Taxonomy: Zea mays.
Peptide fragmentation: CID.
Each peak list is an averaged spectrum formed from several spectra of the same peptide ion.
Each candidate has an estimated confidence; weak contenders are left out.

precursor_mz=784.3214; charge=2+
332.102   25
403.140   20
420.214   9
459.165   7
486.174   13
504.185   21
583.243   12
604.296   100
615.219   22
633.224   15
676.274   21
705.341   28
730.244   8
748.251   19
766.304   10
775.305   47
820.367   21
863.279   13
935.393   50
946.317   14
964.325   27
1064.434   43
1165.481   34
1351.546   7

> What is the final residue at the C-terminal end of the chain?
R (arginine).

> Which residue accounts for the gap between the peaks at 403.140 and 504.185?
A gap of 101.045 fits threonine (T), residue mass 101.048.

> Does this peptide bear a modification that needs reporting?
Nope.

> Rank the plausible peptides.
#1 SEDATEDDTPSTSGR [firm, 99%]

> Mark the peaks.
y6 (604.30) | y9 (935.39) | precursor-H2O++ (775.31) | y10 (1064.43) | y11 (1165.48) | y7 (705.34) | b9 (964.33) | b3 (332.10) | b6-H2O (615.22) | y13++ (676.27) | b5 (504.19) | y8 (820.37) | b4 (403.14) | b7 (748.25) | b6 (633.22) | b9-H2O (946.32) | b5-H2O (486.17) | b8 (863.28) | y11++ (583.24) | y4 (420.21) | b7-H2O (730.24) | y13 (1351.55)

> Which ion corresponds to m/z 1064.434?
The signal at m/z 1064.434 corresponds to y10, namely the last 10 residues (EDDTPSTSGR), charge 1+.

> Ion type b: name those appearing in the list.
b3, b4, b5, b6, b7, b8 and b9.

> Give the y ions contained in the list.
y4, y6, y7, y8, y9, y10, y11 and y13.